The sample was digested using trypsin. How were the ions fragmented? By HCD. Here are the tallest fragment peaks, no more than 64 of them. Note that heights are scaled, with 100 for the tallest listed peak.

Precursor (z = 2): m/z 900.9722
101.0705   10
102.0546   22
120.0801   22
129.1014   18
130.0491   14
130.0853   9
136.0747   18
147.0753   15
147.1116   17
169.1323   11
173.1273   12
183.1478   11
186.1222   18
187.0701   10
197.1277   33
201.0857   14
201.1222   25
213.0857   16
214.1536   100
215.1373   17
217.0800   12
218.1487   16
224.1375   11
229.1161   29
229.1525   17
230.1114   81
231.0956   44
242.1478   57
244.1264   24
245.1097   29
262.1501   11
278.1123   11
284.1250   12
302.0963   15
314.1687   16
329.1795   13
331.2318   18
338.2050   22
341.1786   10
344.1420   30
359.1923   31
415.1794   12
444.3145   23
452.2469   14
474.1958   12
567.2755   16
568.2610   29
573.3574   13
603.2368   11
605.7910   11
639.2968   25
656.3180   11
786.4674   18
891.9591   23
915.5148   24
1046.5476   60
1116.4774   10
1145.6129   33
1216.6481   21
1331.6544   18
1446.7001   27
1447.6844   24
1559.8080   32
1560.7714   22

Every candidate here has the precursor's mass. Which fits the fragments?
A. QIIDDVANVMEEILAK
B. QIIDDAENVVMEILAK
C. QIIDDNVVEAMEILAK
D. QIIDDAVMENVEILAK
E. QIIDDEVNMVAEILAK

D = QIIDDAVMENVEILAK.

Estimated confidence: very strong
Fragment annotation: 101.07 -> a1, 102.05 -> immonium E, 129.10 -> y1-H2O, 130.09 -> y1-NH3, 147.11 -> y1, 187.07 -> internal-DA, 201.12 -> y2-NH3, 214.15 -> a2, 218.15 -> y2, 224.14 -> b2-H2O, 229.12 -> internal-ID, 242.15 -> b2, 302.10 -> internal-DDA, 331.23 -> y3, 338.21 -> b3-NH3, 344.14 -> internal-IDD, 415.18 -> internal-IDDA, 444.31 -> y4, 452.25 -> b4-H2O, 474.20 -> internal-VMEN, 567.28 -> b5-H2O, 568.26 -> b5-NH3, 573.36 -> y5, 639.30 -> b6-NH3, 656.32 -> b6, 786.47 -> y7, 891.96 -> precursor-H2O²⁺, 915.51 -> y8, 1046.55 -> y9, 1145.61 -> y10, 1216.65 -> y11, 1446.70 -> y13